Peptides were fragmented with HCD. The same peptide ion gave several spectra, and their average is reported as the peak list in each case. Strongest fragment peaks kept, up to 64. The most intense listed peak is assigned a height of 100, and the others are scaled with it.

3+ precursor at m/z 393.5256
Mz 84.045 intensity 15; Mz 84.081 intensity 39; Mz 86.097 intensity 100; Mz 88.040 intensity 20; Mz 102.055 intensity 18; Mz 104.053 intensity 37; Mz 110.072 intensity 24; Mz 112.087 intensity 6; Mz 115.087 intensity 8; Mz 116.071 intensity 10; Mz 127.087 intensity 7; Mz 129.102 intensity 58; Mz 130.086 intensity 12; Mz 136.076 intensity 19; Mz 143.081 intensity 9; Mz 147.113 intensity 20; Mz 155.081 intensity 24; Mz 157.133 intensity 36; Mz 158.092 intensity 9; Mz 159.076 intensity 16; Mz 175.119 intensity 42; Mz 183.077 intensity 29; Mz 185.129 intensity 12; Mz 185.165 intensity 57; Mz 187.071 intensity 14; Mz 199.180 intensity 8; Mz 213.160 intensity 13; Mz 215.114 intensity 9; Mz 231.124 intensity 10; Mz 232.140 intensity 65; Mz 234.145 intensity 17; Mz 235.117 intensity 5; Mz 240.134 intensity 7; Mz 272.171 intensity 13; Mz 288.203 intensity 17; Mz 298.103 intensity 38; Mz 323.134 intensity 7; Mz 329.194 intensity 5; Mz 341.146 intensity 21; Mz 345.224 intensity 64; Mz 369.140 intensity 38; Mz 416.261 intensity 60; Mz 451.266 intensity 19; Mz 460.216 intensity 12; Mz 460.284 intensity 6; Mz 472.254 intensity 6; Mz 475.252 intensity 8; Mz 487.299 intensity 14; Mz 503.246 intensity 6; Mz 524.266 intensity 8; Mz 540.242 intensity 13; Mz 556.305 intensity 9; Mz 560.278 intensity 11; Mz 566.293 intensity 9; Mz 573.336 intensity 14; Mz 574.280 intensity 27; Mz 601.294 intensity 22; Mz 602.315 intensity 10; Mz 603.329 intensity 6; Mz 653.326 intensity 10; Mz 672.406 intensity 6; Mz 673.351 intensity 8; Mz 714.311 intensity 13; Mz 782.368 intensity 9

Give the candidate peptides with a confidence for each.
MKHESN[Deamidated]YLR
Estimated probability: 0.99

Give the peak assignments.
84.045 = E-H2O immonium, 84.081 = K-NH3 immonium, 86.097 = L/I immonium, 102.055 = E immonium, 104.053 = M immonium, 110.072 = H immonium, 112.087 = R-NH3 immonium, 136.076 = Y immonium, 158.092 = y1-NH3, 175.119 = y1, 288.203 = y2, 451.266 = y3, 460.216 = y7++, 524.266 = y8++, 566.293 = y4, 653.326 = y5, 782.368 = y6